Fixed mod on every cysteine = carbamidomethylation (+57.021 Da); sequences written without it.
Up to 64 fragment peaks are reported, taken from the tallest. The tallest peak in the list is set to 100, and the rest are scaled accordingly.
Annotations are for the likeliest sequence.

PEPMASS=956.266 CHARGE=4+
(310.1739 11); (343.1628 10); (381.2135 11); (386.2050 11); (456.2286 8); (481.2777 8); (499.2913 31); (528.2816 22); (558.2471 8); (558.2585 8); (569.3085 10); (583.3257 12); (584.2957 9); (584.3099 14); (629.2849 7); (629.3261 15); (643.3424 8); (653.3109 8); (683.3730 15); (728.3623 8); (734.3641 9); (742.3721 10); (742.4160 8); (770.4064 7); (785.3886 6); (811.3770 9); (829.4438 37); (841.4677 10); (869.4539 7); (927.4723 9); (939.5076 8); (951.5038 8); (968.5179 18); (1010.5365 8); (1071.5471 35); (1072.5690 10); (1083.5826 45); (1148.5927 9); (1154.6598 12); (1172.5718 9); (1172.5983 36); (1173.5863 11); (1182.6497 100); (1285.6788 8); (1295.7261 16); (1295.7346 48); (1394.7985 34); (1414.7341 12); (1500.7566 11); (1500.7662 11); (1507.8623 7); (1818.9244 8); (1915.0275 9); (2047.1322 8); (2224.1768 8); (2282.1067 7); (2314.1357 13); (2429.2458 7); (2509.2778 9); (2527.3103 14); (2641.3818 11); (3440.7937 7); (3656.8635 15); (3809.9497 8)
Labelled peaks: y2 +YK = 310.1739; y3 +A = 381.2135; y4 +F = 528.2816; y5 +T = 629.3261; y6 +L = 742.4160; y7 +S = 829.4438; y9 +NQ = 1071.5471; y10 +T = 1172.5983; y11 +I = 1285.6788; y11(2+) = 643.3424; y13 +SQ = 1500.7662; y23 = 2527.3103; b4 = 386.2050; b5 +I = 499.2913; b8 +TLQ = 841.4677; b10 +QN = 1083.5826; b11 +V = 1182.6497; b12 +I = 1295.7346; b13 +V = 1394.7985; b14 +L = 1507.8623; y8-H2O = 939.5076; y13-NH3(2+) = 742.3721; y17-NH3(2+) = 927.4723; y23-H2O = 2509.2778; b5-H2O = 481.2777; b19-H2O = 2047.1322; a11 = 1154.6598; internal LND = 343.1628
Best candidate: TIGNITLQQNVIVLNDQSIASVSQITNQSLTFAYK
Match probability: 99%
Modifications: none
Formula: C168H277N45O56
Monoisotopic mass: 3821.0211 Da
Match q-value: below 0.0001
Source protein: DUF4403 family protein (D1632_02545, A0A3M7LI18)
Location: 57-91
Organism: Chryseobacterium nematophagum
Order taken from the database: T1-N4, T6-Q8, Q9-N10, N15-V22, S23-Q24, N27-Q28, Y34-K35

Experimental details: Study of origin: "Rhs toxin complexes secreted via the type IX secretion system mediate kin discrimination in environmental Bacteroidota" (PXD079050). Sample: Chryseobacterium nematophagum. Conditions of this sample: material: culture supernatant (secreted proteins); genotype: wild type; time: overnight culture; extract: TCA precipitation. The digesting enzyme was trypsin. Spectra were acquired on timsTOF HT.